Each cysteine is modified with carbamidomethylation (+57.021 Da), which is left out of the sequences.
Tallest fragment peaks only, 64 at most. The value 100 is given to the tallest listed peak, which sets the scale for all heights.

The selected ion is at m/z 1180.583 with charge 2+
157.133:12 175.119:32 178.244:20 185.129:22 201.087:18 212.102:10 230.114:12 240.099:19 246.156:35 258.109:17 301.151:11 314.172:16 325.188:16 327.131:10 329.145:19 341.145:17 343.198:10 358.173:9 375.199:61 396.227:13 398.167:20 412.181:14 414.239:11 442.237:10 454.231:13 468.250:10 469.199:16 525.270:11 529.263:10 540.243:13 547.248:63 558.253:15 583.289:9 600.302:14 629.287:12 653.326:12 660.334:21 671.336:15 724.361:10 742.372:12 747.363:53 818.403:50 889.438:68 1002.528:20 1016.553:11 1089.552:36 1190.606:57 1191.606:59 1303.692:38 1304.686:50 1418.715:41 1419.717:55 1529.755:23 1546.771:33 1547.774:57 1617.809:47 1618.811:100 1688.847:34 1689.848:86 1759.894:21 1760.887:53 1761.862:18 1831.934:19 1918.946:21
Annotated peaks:
mz,ion
1618.811,y16
1689.848,y17
889.438,y9
547.248,y5
375.199,y3
1191.606,y12 M+1
1547.774,y15
1190.606,y12
1419.717,y14 M+1
1760.887,y18
747.363,y7
1304.686,y13 M+1
818.403,y8
1418.715,y14
1303.692,y13
1089.552,y11
246.156,y2
175.119,y1
1529.755,y15-H2O
185.129,b2
1918.946,y20
660.334,y6
1002.528,y10
329.145,int(AEQ)
1831.934,y19
240.099,int(EQ-H2O)
201.087,int(AE)
258.109,int(EQ)
314.172,b3
671.336,b7
600.302,b6
157.133,a2
230.114,int(SAA)
742.372,b8
653.326,b7-H2O
414.239,a4
301.151,int(SAAA)
724.361,b8-H2O
442.237,b4
212.102,int(SAA-H2O)
529.263,b5
343.198,int(SLAA)
358.173,y3-NH3
Best hit: LAEQSAAAAQ[Deamidated]DITSLAASIGDEAR, probability 85%; or LAEQSAAAAQDITSLAASIGDEAR isolated at M+1, probability 5%
A deamidated peptide is hard to tell from a heavier isotope of the unmodified one.
Chemical formula: C97H162N28O40
Monoisotopic mass: 2359.1503 Da
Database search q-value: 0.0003
Residues whose order the peaks leave open: L1-A2, G20-D21

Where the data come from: The sample comes from Moorella thermoacetica ATCC 39073. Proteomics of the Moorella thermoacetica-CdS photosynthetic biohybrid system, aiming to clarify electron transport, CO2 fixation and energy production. Sample details: strain: ATCC 39073. The digesting enzyme was trypsin. Instrument: Orbitrap Fusion Lumos; fragmentation: HCD.